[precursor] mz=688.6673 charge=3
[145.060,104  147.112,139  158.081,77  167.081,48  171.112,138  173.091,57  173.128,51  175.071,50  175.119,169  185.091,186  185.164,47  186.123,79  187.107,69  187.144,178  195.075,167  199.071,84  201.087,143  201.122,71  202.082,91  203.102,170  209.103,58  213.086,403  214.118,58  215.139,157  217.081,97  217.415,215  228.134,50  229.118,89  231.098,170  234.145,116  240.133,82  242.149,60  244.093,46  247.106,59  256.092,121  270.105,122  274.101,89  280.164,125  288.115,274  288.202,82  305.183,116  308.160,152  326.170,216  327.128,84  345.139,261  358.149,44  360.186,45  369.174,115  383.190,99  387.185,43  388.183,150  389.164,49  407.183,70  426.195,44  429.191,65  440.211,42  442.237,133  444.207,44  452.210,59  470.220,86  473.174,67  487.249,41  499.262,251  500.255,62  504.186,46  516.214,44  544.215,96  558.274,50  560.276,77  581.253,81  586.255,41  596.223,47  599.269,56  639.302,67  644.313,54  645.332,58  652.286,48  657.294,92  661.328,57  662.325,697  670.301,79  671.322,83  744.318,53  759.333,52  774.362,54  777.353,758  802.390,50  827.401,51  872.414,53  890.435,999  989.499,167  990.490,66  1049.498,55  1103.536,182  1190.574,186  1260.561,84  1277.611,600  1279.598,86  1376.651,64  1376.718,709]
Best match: ETLGSEAVSSNVIDYGHASK [99%]
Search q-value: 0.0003 | From protein: Zinc finger protein 638 (ZNF638, Q14966) | Protein positions: 197-216 | Protein's organism: Homo sapiens | Measured neutral mass: 2062.980 Da | Order taken from the database: E1-T2, L3-V8
Fragment matches:
  147.112 y1
  234.145 y2
  305.183 y3
  442.237 y4
  499.262 y5
  662.325 y6
  777.353 y7
  890.435 y8
  989.499 y9
  1103.536 y10
  1190.574 y11
  1277.611 y12
  639.302 y12^2+
  231.098 b2
  644.313 y6-H2O
  759.333 y7-H2O
  872.414 y8-H2O
  213.086 b2-H2O
  326.170 b3-H2O
  383.190 b4-H2O
  470.220 b5-H2O
  599.269 b6-H2O
  670.301 b7-H2O
  203.102 a2
  145.060 internal GS
  171.112 internal LG
  173.091 internal EA-CO
  175.071 internal SS
  186.123 internal NV-CO
  187.107 internal VS
  187.144 internal TL-CO
  199.071 internal SE-H2O
  201.087 internal EA
  201.122 internal ID-CO
  202.082 internal SN
  209.103 internal HA
  214.118 internal NV
  215.139 internal TL
  217.081 internal SE
  229.118 internal ID
  256.092 internal GSE-H2O
  274.101 internal GSE
  345.139 internal GSEA
  358.149 internal YGH
  387.185 internal LGSE
  388.183 internal VSSN
  429.191 internal YGHA
  473.174 internal DYGH

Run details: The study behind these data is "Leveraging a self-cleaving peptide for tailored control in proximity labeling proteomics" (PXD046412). The sample comes from Homo sapiens. Digestion protease: trypsin. MS instrument: Q Exactive HF. Fragment m/z values are singly charged equivalents where a charge could be assigned, and as recorded otherwise.